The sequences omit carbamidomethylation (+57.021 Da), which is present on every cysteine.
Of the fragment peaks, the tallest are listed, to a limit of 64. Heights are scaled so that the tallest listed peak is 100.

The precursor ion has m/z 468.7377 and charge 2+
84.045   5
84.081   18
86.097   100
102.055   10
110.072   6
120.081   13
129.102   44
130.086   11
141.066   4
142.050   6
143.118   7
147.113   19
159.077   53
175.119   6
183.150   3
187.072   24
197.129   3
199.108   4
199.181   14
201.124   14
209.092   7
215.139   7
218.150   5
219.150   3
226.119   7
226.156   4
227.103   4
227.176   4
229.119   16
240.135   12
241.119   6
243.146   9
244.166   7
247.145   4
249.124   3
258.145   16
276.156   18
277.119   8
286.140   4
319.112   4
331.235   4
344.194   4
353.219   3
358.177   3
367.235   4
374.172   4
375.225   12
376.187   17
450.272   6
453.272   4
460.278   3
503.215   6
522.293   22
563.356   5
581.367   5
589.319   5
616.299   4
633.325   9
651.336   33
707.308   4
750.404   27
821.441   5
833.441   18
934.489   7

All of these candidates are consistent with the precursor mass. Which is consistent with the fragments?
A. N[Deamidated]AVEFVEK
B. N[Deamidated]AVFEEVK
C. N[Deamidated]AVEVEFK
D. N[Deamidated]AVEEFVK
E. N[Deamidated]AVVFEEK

Selected: A, N[Deamidated]AVEFVEK. Matching b and y ions: 9 for A, 7 for B, 7 for C, 7 for D and 7 for E.

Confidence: near certain
Annotated peaks: 84.045: immonium E-H2O, 84.081: immonium K-NH3, 102.055: immonium E, 120.081: immonium F, 129.102: y1-H2O+, 130.086: y1-NH3+, 147.113: y1+, 159.077: a2+, 187.072: b2+, 258.145: a3+, 276.156: y2+, 286.140: b3+, 358.177: VEF-H2O internal, 375.225: y3+, 376.187: VEF internal, 522.293: y4+, 633.325: y5-H2O+, 651.336: y5+, 750.404: y6+, 821.441: y7+